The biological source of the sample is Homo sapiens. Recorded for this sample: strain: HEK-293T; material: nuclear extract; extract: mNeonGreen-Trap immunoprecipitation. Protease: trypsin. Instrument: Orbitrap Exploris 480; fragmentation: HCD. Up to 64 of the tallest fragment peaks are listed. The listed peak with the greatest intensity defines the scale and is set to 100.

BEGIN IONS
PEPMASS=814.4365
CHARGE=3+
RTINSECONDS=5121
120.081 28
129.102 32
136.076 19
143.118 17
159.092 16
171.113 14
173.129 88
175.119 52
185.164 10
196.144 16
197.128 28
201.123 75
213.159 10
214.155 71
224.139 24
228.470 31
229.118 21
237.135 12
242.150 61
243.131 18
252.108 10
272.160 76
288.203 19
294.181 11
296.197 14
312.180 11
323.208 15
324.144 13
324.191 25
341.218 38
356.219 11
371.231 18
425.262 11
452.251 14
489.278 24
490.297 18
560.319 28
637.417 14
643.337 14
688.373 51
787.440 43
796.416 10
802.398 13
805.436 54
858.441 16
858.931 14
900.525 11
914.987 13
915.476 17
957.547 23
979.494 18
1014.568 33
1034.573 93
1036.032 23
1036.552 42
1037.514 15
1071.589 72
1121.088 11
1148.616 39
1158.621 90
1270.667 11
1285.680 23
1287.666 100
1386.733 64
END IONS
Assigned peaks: 173.129 = a_2; 175.119 = y_1; 201.123 = b_2; 272.160 = b_3; 312.180 = y_2; 356.219 = internal LEL; 371.231 = b_4; 425.262 = y_3; 637.417 = y_5; 643.337 = y_11^2+; 858.441 = y_15^2+; 914.987 = y_16^2+; 979.494 = y_17^2+; 1034.573 = y_9; 1036.032 = y_18^2+; 1121.088 = y_20^2+; 1148.616 = y_10; 1285.680 = y_11
Putative peptide: SIAVLELICDVHNPGQDLVIHR (confidence 99%)
Modifications: none | Formula: C107H177N31O32S | Mass error: -0.8 ppm | Bonds covered: 13 of 21 | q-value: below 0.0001